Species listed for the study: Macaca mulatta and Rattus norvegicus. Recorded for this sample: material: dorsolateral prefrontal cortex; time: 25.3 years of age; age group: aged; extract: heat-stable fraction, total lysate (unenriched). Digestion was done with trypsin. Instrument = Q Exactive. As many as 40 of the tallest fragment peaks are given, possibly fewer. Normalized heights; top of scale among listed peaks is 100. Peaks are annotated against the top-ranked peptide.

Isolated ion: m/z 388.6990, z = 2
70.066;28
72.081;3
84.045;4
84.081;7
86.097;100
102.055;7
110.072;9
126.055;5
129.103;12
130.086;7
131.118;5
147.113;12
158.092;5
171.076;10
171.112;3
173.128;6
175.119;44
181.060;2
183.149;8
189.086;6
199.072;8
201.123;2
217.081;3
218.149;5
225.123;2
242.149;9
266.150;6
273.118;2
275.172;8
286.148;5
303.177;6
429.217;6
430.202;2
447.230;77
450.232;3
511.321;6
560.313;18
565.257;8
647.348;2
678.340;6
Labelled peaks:
* 175.12 = y1 +R
* 303.18 = y2 +Q
* 447.23 = y4 +GS
* 560.31 = y5 +L
* 647.35 = y6 +S
* 217.08 = b2 +ES
* 158.09 = y1-NH3
* 286.15 = y2-NH3
* 429.22 = y4-H2O
* 430.20 = y4-NH3
* 199.07 = b2-H2O
* 102.06 = a1
* 189.09 = a2
* 171.11 = int. LG
* 173.13 = int. SL-CO
* 201.12 = int. SL
* 273.12 = int. GSQ
* 84.05 = imm E-H2O
* 86.10 = imm L/I
Assignment: ESLGSQR
How sure: 99%
PTMs: none
Elemental formula: C30H53N11O13
Precursor mass error: +1.3 ppm
Bonds covered: 5 of 6
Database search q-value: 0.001
Source protein: Zinc finger piccolo-type domain-containing protein (EGK_11633, G7MIM0)
Position in protein: 56-62
Precursor neutral mass: 775.383 Da
Order not shown by the fragments: G4-S5